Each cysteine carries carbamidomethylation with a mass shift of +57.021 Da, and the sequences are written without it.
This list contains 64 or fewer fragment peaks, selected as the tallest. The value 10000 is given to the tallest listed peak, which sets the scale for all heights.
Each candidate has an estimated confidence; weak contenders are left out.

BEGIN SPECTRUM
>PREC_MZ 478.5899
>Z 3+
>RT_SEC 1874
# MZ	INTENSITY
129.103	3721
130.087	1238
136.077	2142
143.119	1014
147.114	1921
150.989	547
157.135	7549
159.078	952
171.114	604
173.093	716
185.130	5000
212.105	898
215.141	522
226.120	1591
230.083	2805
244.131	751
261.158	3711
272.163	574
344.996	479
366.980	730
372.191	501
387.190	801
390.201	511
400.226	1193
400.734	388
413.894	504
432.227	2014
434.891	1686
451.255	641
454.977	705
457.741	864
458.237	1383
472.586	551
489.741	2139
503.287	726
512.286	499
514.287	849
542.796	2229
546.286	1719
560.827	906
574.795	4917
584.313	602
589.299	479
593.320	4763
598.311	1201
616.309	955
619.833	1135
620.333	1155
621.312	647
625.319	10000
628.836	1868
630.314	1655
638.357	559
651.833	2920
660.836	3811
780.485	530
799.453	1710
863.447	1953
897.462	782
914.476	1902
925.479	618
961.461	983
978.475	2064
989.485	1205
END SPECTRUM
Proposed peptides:
* LATGLDGM(+15.99)RIENK [0.99]
PTMs: oxidation on M8; Elemental formula: C59H104N18O21S; Monoisotopic mass: 1432.7344 Da; Matched intensity: 74%; Bonds covered: 10 of 12; Protein: Opioid-binding protein/cell adhesion molecule (OPCML, Q14982); Location: 263-275; Measured neutral mass: 1432.748 Da; Order not shown by the fragments: G7-R9
Identified fragments:
m/z 147.114: y1
m/z 261.158: y2
m/z 390.201: y3
m/z 503.287: y4
m/z 863.447: y7
m/z 432.227: y7++
m/z 978.475: y8
m/z 489.741: y8++
m/z 546.286: y9++
m/z 574.795: y10++
m/z 625.319: y11++
m/z 660.836: y12++
m/z 185.130: b2
m/z 129.103: y1-H2O
m/z 130.087: y1-NH3
m/z 244.131: y2-NH3
m/z 372.191: y3-H2O
m/z 799.453: y7-CH4SO
m/z 400.226: y7-CH4SO++
m/z 914.476: y8-CH4SO
m/z 457.741: y8-CH4SO++
m/z 514.287: y9-CH4SO++
m/z 542.796: y10-CH4SO++
m/z 593.320: y11-CH4SO++
m/z 616.309: y11-H2O++
m/z 628.836: y12-CH4SO++
m/z 651.833: y12-H2O++
m/z 157.135: a2
m/z 472.586: precursor-H2O+++
m/z 143.119: int. GL-CO
m/z 159.078: int. TG
m/z 171.114: int. GL
m/z 173.093: int. AT
m/z 272.163: int. TGL
m/z 387.190: int. TGLD

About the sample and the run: Species of origin: Homo sapiens. Digest: trypsin. Fragmentation used: HCD.